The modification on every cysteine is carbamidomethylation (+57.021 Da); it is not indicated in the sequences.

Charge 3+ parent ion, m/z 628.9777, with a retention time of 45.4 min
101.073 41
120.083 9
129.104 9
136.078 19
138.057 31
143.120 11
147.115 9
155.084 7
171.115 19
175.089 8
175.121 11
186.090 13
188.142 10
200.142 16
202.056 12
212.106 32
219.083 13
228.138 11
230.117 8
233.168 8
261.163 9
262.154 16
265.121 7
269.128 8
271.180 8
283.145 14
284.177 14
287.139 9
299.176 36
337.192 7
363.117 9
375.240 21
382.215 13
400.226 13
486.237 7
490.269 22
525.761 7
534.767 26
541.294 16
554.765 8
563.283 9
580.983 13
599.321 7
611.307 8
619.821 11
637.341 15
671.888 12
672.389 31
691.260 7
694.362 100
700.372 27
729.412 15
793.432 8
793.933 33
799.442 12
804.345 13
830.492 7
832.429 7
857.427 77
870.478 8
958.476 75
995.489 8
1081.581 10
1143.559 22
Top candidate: W[Oxidation]CAAEGLPNAVTLSDHK
Conf.: about even
Close rivals: none close
Annotated peaks:
| m/z | ion |
|---|---|
| 700.372 | y6+ |
| 541.294 | y10++ |
| 284.177 | y2+ |
| 804.345 | b7+ |
| 400.226 | y7++ |
| 799.442 | y7+ |
| 1081.581 | y10+ |
| 129.104 | y1-H2O+ |
| 363.117 | b2+ |
| 147.115 | y1+ |
| 175.089 | a1+ |
| 870.478 | y8+ |
| 599.321 | y5+ |
| 486.237 | y4+ |
| 691.260 | b6+ |

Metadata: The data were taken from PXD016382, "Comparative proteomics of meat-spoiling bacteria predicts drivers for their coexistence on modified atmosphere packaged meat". Experimental condition: material: bacterial cells; medium: meat simulation medium; time: exponential growth phase. Digest: trypsin. Run on Q Exactive HF-X, fragmented with HCD.